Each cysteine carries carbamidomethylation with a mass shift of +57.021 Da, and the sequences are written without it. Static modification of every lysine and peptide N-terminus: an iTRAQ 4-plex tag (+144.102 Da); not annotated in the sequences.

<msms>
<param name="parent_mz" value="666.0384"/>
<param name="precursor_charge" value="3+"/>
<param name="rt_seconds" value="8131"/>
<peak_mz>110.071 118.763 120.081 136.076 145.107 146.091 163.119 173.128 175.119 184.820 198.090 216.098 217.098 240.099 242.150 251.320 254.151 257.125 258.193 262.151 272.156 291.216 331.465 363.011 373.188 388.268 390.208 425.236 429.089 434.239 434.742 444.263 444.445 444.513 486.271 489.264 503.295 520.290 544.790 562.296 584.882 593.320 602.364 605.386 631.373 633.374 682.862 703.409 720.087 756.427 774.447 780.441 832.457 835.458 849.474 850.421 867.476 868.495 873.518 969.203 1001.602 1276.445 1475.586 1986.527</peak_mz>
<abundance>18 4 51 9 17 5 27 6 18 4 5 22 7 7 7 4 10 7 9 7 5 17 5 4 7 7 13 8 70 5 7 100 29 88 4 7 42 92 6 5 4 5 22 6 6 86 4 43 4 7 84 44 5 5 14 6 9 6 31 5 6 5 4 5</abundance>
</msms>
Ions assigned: 175.12 y1, 262.15 y2, 390.21 y3, 503.30 y4, 602.36 y5, 703.41 y6, 774.45 y7, 873.52 y8, 258.19 b1, 520.29 b3, 633.37 b4, 780.44 b5, 867.48 b6, 486.27 y4-NH3, 216.10 int. SQ, 242.15 int. IQ, 257.13 int. QQ, 120.08 imm F
Sequence: LFDIFSQQVATVIQSR [99%]
Modifications: only the fixed ones | Observed mass: 1995.093 Da | Residues the ladder does not order: F2-D3

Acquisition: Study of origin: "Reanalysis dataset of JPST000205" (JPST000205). The sample under study is from Homo sapiens. Proteins were digested with trypsin. MS used: LTQ Orbitrap Velos.